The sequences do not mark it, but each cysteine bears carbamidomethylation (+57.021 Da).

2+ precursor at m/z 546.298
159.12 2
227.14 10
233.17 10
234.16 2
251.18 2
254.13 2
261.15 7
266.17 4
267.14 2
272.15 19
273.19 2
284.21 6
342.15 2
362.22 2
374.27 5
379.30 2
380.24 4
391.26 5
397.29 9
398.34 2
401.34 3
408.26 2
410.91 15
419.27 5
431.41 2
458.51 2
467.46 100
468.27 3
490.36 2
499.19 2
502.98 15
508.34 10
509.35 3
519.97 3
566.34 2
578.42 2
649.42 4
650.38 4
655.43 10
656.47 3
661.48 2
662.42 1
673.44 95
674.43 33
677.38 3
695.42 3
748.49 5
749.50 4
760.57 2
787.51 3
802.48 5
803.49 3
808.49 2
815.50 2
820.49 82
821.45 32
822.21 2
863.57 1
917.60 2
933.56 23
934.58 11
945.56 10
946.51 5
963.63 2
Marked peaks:
284.21 y2 +HK
397.29 y3 +I
673.44 y5 +FE
820.49 y6 +F
410.91 y6^2
933.56 y7 +L
467.46 y7^2
502.98 y8^2 +A
159.12 b2 +SA
272.15 b3 +L
419.27 b4 +F
566.34 b5 +F
695.42 b6 +E
808.49 b7 +I
945.56 b8 +H
266.17 y2-H2O
380.24 y3-NH3
508.34 y4-H2O
655.43 y5-H2O
802.48 y6-H2O
401.34 b4-H2O
677.38 b6-H2O
391.26 a4
398.34 y3 13C
674.43 y5 13C
821.45 y6 13C
934.58 y7 13C
946.51 b8 13C
Suggested sequence: SALFFEIHK
How sure: firm
Alternative assignments: none
PTMs: none; Chemical formula: C53H78N12O13; Calculated mass: 1090.5811 Da; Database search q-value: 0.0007; Protein: Asparagine--tRNA ligase (asnS, Q600N9); Location: 139-147; Species: Mesomycoplasma hyopneumoniae; Neutral mass: 1090.581 Da; Order taken from the database: none

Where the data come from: The study's record names Mesomycoplasma hyopneumoniae 232 and Mycoplasma feriruminatoris. Experimental condition: strain: 232; material: cells; medium: Hayflick medium without glucose with 0.5% sodium pyruvate; time: 48 h growth. Protein digestion was performed with trypsin. Measured on LTQ Orbitrap Velos (CID). The fragment scans are low resolution (about ±0.5 m/z).